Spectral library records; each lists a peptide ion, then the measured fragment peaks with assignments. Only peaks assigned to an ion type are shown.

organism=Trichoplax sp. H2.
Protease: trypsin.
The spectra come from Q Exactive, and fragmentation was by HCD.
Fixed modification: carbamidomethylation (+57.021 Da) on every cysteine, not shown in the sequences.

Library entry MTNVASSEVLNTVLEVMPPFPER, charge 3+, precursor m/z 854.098
183.1117	1	TV-H2O internal
186.1232	3	NV-CO internal
198.0864	4	TN-H2O internal
199.1073	1	PE-CO internal
201.1220	5	TV internal
205.0998	3	a2
214.1178	1	NV internal
215.1380	4	LE-CO internal
216.0966	4	TN internal
227.1014	2	PE internal
229.1173	3	EV internal
233.0943	6	b2
243.1324	12	LE internal
315.1648	3	TNV internal
323.1705	5	y5²⁺
329.1253	6	b3-H2O
342.2012	4	EVL internal
347.1361	10	b3
371.6955	27	y6²⁺
401.2137	11	y3
418.2101	9	a4
446.2052	14	b4
489.2438	2	a5
517.2407	7	b5
548.2836	2	y4
568.2728	3	PPFPE internal
604.2741	2	b6
645.3348	9	y5
725.3600	6	y6-NH3
742.3843	100	y6
820.3478	3	b8
873.4243	22	y7
902.3890	1	b9-NH3
919.4123	5	b9
972.4923	14	y8
1032.5065	3	b10
1101.5341	12	y9
1214.6155	16	y10
1229.5765	3	b12-H2O
1247.5931	3	b12
1313.6805	3	y11
1328.6470	2	b13-H2O
1329.6404	3	b13-NH3
1346.6505	1	b13
Probability correct: 99%

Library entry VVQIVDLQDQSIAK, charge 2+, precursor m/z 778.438
129.1023	31	y1-H2O
130.0865	14	y1-NH3
147.1125	18	y1
171.1491	49	a2
185.1648	6	IV-CO internal
199.1448	40	b2
201.1234	7	y2-NH3
213.1592	3	IV internal
214.1548	27	QI-CO internal
215.1016	4	VD internal
218.1504	19	y2
228.1342	18	VQ internal
229.1194	4	DL internal
242.1495	17	QI internal
299.2079	3	a3
327.2029	100	b3
341.2192	11	VQI internal
418.2671	5	y4
440.2863	21	b4
546.3252	6	y5
661.3499	19	y6
670.3644	20	y12-H2O²⁺
772.3797	5	y7-NH3
789.4067	13	y7
902.4903	12	y8
1017.5199	40	y9
1116.5916	53	y10
1229.6744	33	y11
1340.7216	6	y12-NH3
Probability correct: 99%

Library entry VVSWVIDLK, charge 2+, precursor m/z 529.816
84.0811	16	K-NH3 immonium
86.0968	100	L/I immonium
88.0395	9	D immonium
129.1021	22	y1-H2O
130.0864	9	y1-NH3
147.1124	24	y1
159.0911	4	W immonium
171.1487	60	a2
185.1645	12	VI-CO internal
187.1083	3	VS internal
199.1439	18	b2
213.1587	4	VI internal
260.1960	14	y2
274.1181	13	SW internal
373.1836	3	VSW internal
375.2241	5	y3
488.3068	4	y4
587.3732	11	y5
773.4530	3	y6
860.4774	15	y7
Probability correct: 99%

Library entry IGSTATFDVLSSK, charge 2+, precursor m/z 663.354
120.0810	100	F immonium
129.1024	33	y1-H2O
130.0866	13	y1-NH3
143.1182	13	a2
147.1124	31	y1
171.1133	18	b2
234.1444	6	y2
240.1345	5	b3-H2O
258.1458	20	b3
321.1780	11	y3
434.2633	7	y4
648.3560	4	y6
795.4249	13	y7
896.4719	17	y8
967.5005	15	y9
1212.5936	7	y12
Probability correct: 99%

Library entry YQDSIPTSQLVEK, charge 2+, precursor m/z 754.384
129.1022	7	y1-H2O
130.0861	2	y1-NH3
136.0755	77	Y immonium
147.1125	4	y1
244.0916	9	QD internal
258.1434	5	y2-H2O
264.1339	2	a2
275.1027	12	b2-NH3
276.1548	5	y2
292.1285	47	b2
298.1383	11	DSI-H2O internal
313.1136	7	QDS-H2O internal
316.1492	6	DSI internal
329.1821	2	SQL internal
331.1232	6	QDS internal
375.2221	4	y3
390.1277	5	b3-NH3
407.1556	16	b3
414.1970	6	PTSQ internal
444.2080	2	QDSI internal
451.2509	2	y8²⁺
476.1764	20	b4-H2O
488.3082	7	y4
494.1859	13	b4
527.2815	11	PTSQL internal
579.2773	8	a5
589.2599	5	b5-H2O
598.3548	2	y5-H2O
607.2717	2	b5
616.3635	2	y5
626.3496	11	PTSQLV internal
703.3941	4	y6
883.4810	3	y8-H2O
901.4969	100	y8
1014.5718	5	y9
1101.6116	8	y10
1216.6390	21	y11
Probability correct: 99%

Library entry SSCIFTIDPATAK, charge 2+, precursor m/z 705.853
120.0808	29	F immonium
129.1021	46	y1-H2O
130.0863	21	y1-NH3
133.0429	57	C(cam) immonium
147.1125	37	y1
201.1227	10	y2-NH3
317.0903	37	b3-H2O
335.0999	30	b3
390.2384	100	y4
487.2863	60	y5
602.3060	19	y6
715.3917	9	y7
816.4397	27	y8
963.5140	57	y9
1021.4712	46	b9
Probability correct: 99%